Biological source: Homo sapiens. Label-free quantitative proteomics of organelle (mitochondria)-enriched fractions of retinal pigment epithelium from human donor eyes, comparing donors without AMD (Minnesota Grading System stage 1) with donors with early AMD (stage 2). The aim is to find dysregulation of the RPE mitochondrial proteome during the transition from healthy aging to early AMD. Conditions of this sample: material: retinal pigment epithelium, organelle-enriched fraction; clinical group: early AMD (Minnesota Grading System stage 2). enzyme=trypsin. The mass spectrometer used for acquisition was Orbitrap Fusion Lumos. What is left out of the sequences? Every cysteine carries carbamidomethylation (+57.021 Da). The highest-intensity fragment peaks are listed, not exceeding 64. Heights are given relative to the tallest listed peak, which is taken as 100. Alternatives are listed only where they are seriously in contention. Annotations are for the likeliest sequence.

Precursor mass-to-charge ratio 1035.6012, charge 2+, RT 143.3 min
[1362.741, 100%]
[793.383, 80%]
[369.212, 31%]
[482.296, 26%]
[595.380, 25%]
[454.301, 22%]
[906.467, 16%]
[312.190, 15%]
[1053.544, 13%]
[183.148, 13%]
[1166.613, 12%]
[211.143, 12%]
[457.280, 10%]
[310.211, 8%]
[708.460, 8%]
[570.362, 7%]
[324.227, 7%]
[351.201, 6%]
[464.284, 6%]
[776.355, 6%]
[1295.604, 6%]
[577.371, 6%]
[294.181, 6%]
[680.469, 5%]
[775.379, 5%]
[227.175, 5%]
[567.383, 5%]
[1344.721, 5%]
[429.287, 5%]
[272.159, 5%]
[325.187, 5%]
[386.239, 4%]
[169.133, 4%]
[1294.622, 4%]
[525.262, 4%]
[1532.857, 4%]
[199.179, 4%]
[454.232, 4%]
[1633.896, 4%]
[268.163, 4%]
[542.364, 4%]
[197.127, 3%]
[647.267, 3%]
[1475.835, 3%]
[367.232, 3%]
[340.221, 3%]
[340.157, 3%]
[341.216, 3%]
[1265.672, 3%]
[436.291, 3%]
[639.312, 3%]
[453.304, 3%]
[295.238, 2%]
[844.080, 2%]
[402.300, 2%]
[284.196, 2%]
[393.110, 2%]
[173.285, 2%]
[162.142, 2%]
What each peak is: 454.232: y4+ | 525.262: y5+ +A | 639.312: y6+ +N | 793.383: y8+ +PG | 906.467: y9+ +L | 1053.544: y10+ +F | 1166.613: y11+ +L | 1265.672: y12+ +V | 1362.741: y13+ +P | 1475.835: y14+ +I | 1532.857: y15+ +G | 1633.896: y16+ +T | 227.175: b2+ +IL | 324.227: b3+ +P | 595.380: b6+ +LTG | 708.460: b7+ +I | 775.379: y8-H2O+ | 776.355: y8-NH3+ | 1344.721: y13-H2O+ | 577.371: b6-H2O+ | 199.179: a2+ | 567.383: a6+ | 680.469: a7+ | 169.133: PV-CO internal | 183.148: LP-CO internal | 197.127: PV internal | 211.143: LP internal | 268.163: GIP internal | 272.159: LTG internal | 294.181: PLT-H2O internal | 310.211: IPV internal | 312.190: PLT internal | 367.232: GIPV internal | 369.212: PLTG internal | 457.280: PVLF internal | 482.296: PLTGI internal | 570.362: PVLFL internal
Call: ILPLTGIPVLFLPGNAGSYK, near certain
Modified residues: none
Formula: C100H160N22O25
Monoisotopic mass: 2069.1925 Da
Error: -2.2 ppm
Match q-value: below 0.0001
Protein's organism: Homo sapiens
Measured neutral mass: 2069.188 Da